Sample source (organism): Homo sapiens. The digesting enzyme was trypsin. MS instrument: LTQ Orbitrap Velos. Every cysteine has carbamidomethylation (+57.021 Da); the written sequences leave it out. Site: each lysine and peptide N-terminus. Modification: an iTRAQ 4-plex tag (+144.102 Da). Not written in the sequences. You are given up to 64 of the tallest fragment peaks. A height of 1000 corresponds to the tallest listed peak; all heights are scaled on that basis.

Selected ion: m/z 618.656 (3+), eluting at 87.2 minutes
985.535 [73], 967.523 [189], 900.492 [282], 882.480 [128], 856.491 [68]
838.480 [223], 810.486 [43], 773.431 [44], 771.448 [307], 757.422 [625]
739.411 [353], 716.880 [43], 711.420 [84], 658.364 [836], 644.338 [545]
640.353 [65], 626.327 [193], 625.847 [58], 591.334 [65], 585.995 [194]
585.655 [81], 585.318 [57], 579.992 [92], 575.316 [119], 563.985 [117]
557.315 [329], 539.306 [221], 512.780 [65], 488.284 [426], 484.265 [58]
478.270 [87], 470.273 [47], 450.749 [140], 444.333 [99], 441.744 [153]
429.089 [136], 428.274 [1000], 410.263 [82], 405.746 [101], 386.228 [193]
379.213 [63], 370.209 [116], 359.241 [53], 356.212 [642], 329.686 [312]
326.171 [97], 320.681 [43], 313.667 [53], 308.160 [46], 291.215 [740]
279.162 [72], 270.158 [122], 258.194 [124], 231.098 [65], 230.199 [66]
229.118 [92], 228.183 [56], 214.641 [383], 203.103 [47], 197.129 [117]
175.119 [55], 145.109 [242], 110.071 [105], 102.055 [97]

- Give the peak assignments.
  102.055 immonium E | 110.071 immonium H | 145.109 intact tag | 203.103 internal TE-CO | 214.641 y2 2+ | 229.118 internal VE | 230.199 a1 | 231.098 internal TE | 258.194 b1 | 270.158 y3-H2O 2+ | 279.162 y3 2+ | 291.215 y1 | 320.681 y4-H2O 2+ | 329.686 y4 2+ | 359.241 b2 | 386.228 y5 2+ | 410.263 y2-H2O | 428.274 y2 | 441.744 y6-H2O 2+ | 450.749 y6 2+ | 470.273 b3-H2O | 488.284 b3 | 539.306 y3-H2O | 557.315 y3 | 575.316 b4 | 585.995 p-H3PO4 3+ | 591.334 y9-H3PO4 2+ | 640.353 y4-H2O | 644.338 b5-H3PO4 | 658.364 y4 | 757.422 b6-H3PO4 | 771.448 y5 | 856.491 b7-H3PO4 | 882.480 y6-H2O | 900.492 y6 | 985.535 b8-H3PO4

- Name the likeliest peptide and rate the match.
  ITESS(ph)LVEITEHK
Confidence in the match: fairly confident

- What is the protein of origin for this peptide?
  Protein SCAF11 (SCAF11, Q99590), residues 584 to 596.

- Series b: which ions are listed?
  b1, b2, b3 and b4.

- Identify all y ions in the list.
  y1, y2, y3, y4, y5 and y6.

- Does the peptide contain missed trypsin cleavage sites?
  It has none.